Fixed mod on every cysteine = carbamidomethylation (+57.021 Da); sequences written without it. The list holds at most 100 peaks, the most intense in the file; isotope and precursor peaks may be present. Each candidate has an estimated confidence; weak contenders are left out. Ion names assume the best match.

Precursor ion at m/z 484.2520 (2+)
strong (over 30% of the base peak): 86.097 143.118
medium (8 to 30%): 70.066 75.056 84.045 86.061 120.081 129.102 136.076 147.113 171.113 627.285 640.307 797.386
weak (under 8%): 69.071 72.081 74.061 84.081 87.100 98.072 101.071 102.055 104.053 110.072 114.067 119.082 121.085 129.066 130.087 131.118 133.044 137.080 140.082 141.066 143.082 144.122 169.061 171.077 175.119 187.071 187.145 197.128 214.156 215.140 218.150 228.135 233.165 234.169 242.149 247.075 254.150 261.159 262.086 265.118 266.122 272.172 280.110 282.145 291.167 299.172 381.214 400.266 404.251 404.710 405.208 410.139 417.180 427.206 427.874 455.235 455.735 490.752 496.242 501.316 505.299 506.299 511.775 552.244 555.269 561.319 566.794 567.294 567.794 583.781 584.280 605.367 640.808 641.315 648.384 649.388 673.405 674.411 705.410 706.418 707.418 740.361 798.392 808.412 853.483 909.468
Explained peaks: 86.097 L/I immonium, 143.118 a2, 797.386 y7, 136.076 Y immonium, 171.113 b2, 129.102 y1-18, 147.113 y1, 627.285 y5, 381.214 y3, 84.081 K-17 immonium, 228.135 b3, 87.100 L/I immonium+i, 798.392 y7+i, 104.053 M immonium, 218.150 y2, 137.080 Y immonium+i, 496.242 y4, 130.087 y1-17, 417.180 GLMD internal, 144.122 a2+i, 740.361 y6, 247.075 MD internal, 410.139 MDY internal
Match: GIGLMDYAK
ID confidence: 0.99
Calculated monoisotopic mass: 966.4845 Da | Precursor mass error: +5.2 ppm | Intensity explained: 53% | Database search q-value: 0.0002 | Protein match: Cof-like hydrolase (ANACAC_00388, B0MA15) | Residues: 214-222 | Taxon: Anaerostipes caccae | Order not fixed by the main ion series: G1-I2
Probably mixed in: IFTVTLGSK (2+, m/z 483.29): 261.159 b2, 291.167 y3, 404.251 y4, 505.299 y5, 705.410 y7

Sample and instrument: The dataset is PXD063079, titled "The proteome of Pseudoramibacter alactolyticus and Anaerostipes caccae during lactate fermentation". The study covers Anaerostipes caccae and Pseudoramibacter alactolyticus. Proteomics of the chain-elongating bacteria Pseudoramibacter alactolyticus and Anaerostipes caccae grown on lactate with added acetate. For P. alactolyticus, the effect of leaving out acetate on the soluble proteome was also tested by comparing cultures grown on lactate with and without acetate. Recorded for this sample: material: cells; time: mid-exponential phase. The protein sample was treated with trypsin for digestion. Acquisition: HCD on Q Exactive.